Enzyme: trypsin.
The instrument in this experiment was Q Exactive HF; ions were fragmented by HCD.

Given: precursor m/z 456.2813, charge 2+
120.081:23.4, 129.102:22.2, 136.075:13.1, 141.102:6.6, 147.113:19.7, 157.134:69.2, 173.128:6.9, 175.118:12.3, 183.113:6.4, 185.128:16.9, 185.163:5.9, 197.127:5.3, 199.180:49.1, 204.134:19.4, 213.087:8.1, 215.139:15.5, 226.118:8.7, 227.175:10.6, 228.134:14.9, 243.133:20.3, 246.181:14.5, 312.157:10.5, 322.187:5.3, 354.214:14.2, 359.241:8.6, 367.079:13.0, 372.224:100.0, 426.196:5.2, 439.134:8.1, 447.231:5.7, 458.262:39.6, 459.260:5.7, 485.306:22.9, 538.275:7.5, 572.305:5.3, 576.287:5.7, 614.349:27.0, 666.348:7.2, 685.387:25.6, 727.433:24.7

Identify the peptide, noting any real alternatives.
{"AIIEIPAGK": "high, 99%"}

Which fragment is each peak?
y1-H2O = 129.102; y1 = 147.113; a2 = 157.134; b2 = 185.128; internal II-CO = 199.180; y2 = 204.134; internal IE-CO = 215.139; internal PAG = 226.118; internal II = 227.175; internal IE = 243.133; y4-H2O = 354.214; y4 = 372.224; y5 = 485.306; y6 = 614.349; y7 = 727.433

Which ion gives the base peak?
m/z 372.224 is y4: the last 4 residues (PAGK), charge 1+.

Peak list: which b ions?
b2.